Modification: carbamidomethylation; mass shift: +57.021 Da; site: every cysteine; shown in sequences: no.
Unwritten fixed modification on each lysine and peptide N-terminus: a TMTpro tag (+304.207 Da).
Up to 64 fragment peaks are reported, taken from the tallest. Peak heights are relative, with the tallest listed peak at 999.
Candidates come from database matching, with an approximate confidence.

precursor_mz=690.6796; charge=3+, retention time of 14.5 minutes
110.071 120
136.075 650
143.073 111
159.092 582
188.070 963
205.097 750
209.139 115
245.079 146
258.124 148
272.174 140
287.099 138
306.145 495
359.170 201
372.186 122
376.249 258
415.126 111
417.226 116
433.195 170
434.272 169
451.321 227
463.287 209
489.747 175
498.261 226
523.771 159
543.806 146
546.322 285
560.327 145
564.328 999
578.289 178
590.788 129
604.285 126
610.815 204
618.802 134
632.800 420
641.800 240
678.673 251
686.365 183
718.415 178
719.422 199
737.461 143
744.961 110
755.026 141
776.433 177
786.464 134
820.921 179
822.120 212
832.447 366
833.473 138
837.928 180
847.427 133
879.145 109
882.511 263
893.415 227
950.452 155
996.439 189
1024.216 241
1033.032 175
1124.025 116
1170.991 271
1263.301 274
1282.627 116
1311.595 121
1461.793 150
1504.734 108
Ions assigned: 205.097 -> y1 +W, 306.145 -> y2 +T, 376.249 -> b1 +A, 463.287 -> b2 +S, 564.328 -> b3 +T, 832.447 -> b6 +PNG, 359.170 -> y3-H2O, 546.322 -> b3-H2O, 287.099 -> int(DNG), 136.075 -> imm. Y, 159.092 -> imm. W
Proposed peptide: ASTPNGYDNGIIWATW
Reliability: probable, 90%
Modifications: only the fixed ones | Formula: C89[13C]7H137N21[15N]2O28 | Error: -0.4 ppm | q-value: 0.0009 | Protein: Fibrinogen gamma chain (FGG, P02679) | Location: 383-398 | Protein's organism: Homo sapiens | Termini: one end was not made by the enzyme | Order not shown by the fragments: P4-G6, Y7-A14

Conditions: Source species: Homo sapiens. Sample conditions: run type: fraction series; material: spinal cord tissue; extract: high-pH reversed-phase peptide fraction; fraction: 86. The protease here was trypsin. The mass spectrometer used was Orbitrap Astral, with HCD as the fragmentation method.